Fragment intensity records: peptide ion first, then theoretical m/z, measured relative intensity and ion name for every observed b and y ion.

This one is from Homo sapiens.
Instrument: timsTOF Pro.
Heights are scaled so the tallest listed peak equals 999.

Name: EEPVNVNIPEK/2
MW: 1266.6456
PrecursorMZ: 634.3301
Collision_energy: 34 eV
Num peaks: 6
569.26 866 b5
600.34 773 y5
699.40 999 y6
813.45 826 y7
912.51 599 y8
1009.57 906 y9

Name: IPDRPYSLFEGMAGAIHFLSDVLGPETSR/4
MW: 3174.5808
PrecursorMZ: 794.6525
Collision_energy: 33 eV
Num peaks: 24
295.15 728 y5^2
323.66 937 y6^2
380.20 340 y7^2
471.76 798 b8^2
492.24 361 y4
589.29 583 y5
646.32 520 y6
729.37 700 y13^2
759.40 999 y7
829.42 736 b7
849.94 541 y16^2
858.47 298 y8
928.46 534 b17^2
942.50 666 b8
950.98 916 y18^2
973.49 500 y9
979.49 819 y19^2
1044.01 742 y20^2
1060.53 430 y10
1089.57 250 b9
1102.05 631 b20^2
1117.55 437 y21^2
1159.57 611 b21^2
1209.10 541 b22^2

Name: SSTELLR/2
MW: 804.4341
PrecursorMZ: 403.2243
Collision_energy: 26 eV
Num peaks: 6
288.20 377 y2
401.29 695 y3
530.33 300 y4
631.33 214 b6
631.38 999 y5
718.41 437 y6

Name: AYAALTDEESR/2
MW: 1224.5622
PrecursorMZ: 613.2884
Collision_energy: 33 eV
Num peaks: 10
235.11 423 b2
306.14 875 b3
377.18 504 b4
520.24 572 y4
635.26 440 y5
706.34 401 b7
736.31 418 y6
849.39 371 y7
920.43 999 y8
991.47 973 y9

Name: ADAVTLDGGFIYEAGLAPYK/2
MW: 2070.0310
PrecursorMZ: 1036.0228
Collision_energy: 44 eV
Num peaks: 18
258.11 916 b3
407.23 611 y3
458.22 657 b5
478.27 768 y4
571.31 629 b6
591.35 647 y5
648.37 999 y6
686.34 564 b7
719.41 537 y7
800.38 786 b9
848.45 638 y8
947.45 851 b10
1011.51 953 y9
1060.53 250 b11
1124.60 647 y10
1328.69 546 y12
1500.74 647 y14
1593.78 574 b16

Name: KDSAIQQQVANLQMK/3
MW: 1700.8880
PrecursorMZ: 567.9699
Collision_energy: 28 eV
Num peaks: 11
402.20 330 b4
515.28 999 b5
592.31 802 b11^2
633.34 192 y5
643.34 344 b6
704.38 413 y6
771.40 463 b7
803.44 384 y7
899.46 433 b8
931.50 280 y8
998.53 330 b9

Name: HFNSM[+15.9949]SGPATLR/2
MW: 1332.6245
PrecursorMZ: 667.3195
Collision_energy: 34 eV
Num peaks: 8
399.18 681 b3
557.34 826 y5
614.36 509 y6
701.39 627 y7
848.43 999 y8
935.46 699 y9
945.39 636 b9
1049.50 590 y10

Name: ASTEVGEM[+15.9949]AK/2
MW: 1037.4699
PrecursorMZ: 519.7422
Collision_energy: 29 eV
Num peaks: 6
365.19 999 y3
494.23 543 y4
551.25 724 y5
650.32 621 y6
779.36 480 y7
880.41 795 y8

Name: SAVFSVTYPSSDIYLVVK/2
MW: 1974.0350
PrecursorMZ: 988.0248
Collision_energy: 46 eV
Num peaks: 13
246.18 434 y2
405.21 736 b4
458.33 571 y4
492.25 999 b5
621.40 609 y5
692.36 368 b7
734.48 236 y6
855.42 417 b8
1023.57 379 y9
1120.62 362 y10
1241.57 252 b12
1283.69 66 y11
1384.74 379 y12

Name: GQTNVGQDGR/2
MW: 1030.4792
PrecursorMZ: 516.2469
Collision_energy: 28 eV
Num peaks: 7
287.14 483 b3
475.23 999 y4
500.25 619 b5
532.25 864 y5
631.32 380 y6
745.36 709 y7
846.41 425 y8

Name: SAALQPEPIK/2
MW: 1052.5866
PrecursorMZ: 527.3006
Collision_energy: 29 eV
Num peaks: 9
343.20 504 b4
357.25 529 y3
471.26 432 b5
486.29 601 y4
583.34 999 y5
711.40 616 y6
824.49 577 y7
895.52 456 y8
966.56 262 y9

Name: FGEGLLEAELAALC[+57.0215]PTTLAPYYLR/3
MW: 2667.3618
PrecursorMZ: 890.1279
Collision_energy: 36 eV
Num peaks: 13
597.83 999 y10^2
677.84 460 y11^2
711.38 710 y5
746.37 340 b7
782.42 278 y6
895.50 312 y7
996.55 471 y8
1059.54 131 b10
1130.57 352 b11
1194.65 335 y10
1201.61 68 b12
1314.69 159 b13
1354.68 233 y11